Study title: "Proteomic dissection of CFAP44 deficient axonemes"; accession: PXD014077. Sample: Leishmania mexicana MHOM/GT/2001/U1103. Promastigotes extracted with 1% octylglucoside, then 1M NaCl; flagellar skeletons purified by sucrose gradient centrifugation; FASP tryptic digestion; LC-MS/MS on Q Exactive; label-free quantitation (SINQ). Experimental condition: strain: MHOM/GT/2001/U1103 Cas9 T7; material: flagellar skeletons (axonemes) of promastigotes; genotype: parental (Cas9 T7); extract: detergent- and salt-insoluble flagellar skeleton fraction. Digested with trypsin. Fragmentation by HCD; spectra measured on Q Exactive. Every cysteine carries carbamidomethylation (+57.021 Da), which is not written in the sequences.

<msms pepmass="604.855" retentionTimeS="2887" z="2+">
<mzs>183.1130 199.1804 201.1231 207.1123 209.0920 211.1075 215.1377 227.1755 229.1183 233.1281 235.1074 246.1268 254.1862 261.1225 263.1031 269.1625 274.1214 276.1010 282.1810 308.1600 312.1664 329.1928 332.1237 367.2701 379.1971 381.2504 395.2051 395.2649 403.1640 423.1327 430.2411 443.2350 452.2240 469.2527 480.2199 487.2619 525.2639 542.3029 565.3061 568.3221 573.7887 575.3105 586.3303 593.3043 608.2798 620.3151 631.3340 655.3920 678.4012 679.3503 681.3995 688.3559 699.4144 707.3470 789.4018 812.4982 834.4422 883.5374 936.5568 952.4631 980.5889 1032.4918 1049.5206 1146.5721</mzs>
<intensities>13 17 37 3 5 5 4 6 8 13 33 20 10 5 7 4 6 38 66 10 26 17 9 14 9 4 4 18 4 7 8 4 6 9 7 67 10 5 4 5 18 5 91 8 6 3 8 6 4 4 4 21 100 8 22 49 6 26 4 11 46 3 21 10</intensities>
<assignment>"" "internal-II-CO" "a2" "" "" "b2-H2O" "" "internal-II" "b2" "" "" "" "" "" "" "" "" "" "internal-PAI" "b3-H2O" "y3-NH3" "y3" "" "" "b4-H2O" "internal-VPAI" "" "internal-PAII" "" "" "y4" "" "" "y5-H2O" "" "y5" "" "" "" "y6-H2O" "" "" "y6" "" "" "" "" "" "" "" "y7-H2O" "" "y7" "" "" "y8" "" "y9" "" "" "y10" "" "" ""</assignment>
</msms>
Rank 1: EVPAIIVGTPGR
Posterior probability: 0.99
Chemical formula: C54H93N15O16
Backbone bonds with an ion: 8 of 11
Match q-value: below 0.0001
Protein's organism: Leishmania mexicana
Order not shown by the fragments: E1-V2, P10-R12